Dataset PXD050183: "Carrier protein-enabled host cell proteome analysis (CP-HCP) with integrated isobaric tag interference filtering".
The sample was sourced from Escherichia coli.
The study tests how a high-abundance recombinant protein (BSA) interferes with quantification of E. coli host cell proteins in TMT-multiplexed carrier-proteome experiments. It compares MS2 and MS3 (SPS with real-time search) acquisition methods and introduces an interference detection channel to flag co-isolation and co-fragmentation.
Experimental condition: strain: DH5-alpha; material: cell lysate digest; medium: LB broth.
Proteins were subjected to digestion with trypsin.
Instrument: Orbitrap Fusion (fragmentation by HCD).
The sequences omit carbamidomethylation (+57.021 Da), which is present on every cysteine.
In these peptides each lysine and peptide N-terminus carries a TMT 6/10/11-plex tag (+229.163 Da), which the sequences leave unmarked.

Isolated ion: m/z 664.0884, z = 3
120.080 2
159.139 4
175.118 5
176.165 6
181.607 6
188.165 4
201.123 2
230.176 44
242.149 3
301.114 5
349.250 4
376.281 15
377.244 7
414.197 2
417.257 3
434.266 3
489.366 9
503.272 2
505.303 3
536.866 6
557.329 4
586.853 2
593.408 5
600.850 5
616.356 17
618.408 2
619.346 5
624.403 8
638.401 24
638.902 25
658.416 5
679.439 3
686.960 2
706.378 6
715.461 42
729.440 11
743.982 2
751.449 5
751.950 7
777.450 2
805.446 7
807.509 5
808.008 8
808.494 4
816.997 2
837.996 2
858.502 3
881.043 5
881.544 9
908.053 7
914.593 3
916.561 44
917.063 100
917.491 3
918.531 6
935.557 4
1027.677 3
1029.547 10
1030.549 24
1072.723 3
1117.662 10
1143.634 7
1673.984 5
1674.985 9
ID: FGANSVLKPEIK (99%)
Monoisotopic mass: 1989.2231 Da; Error: +10.2 ppm; Cleavages seen: 11 of 11; Taxon: Escherichia coli; Stretches of unproven order: none
Ions assigned: Imm-F 120.080; a1 349.250; y1 376.281; b1 377.244; b2 434.266; y2 489.366; b3 505.303; y5^2+ 536.866; y6^2+ 593.408; y3 618.408; b4 619.346; b8^2+ 638.401; b8^2+ isotope 638.902; parent-17^3+ 658.416; b5 706.378; y4 715.461; b10^2+ 751.449; b10^2+ isotope 751.950; a6 777.450; b6 805.446; y11^2+ 807.509; y11^2+ isotope 808.008; b7 918.531; y5 1072.723